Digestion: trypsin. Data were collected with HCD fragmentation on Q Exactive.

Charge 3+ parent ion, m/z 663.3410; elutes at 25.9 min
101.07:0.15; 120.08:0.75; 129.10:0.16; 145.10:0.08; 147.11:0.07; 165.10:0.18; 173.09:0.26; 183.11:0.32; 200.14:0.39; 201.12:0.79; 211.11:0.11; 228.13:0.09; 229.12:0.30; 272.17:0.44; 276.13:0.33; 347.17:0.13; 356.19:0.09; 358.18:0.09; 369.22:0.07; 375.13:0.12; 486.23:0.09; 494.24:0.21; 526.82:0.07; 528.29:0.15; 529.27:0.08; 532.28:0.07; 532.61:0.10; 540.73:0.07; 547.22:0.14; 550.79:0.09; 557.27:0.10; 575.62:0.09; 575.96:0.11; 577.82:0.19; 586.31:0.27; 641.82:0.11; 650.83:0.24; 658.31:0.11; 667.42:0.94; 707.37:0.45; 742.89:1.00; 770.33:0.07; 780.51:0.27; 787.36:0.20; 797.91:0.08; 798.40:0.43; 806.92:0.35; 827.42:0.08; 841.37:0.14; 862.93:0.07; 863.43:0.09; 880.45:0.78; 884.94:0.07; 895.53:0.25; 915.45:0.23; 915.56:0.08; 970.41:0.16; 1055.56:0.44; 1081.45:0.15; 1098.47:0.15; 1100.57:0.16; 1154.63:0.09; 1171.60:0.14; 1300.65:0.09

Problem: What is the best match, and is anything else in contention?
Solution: EVFQALEAGKKEEQEPR (0.99)

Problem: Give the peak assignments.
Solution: y13 2+ (742.89), a2 (201.12), y15 2+ (880.45), immonium F (120.08), y12 2+ (707.37), y2 (272.17), y14-NH3 2+ (798.40), y14 2+ (806.92), int FQ (276.13), b2 (229.12), y10 2+ (586.31), y11 2+ (650.83), y7 (915.45), y6 (787.36), y9 (1100.57), immonium Q (101.07), y10 (1171.60), int FQA (347.17), y11-H2O 2+ (641.82), b2-H2O (211.11), y5 (658.31), b5-H2O (557.27), b3-H2O (358.18), b4-H2O (486.23), y9 2+ (550.79), y11 (1300.65), y14-H2O 2+ (797.91), y4 (529.27), y6-NH3 (770.33)
Likely interfering peptide: TAVC(+57.02)DIPPRGLK (2+), giving y1 (147.11), b2 (173.09), b5 (547.22), y6 (667.42), y7 (780.51), y8 (895.53), y9 (1055.56), y10 (1154.63)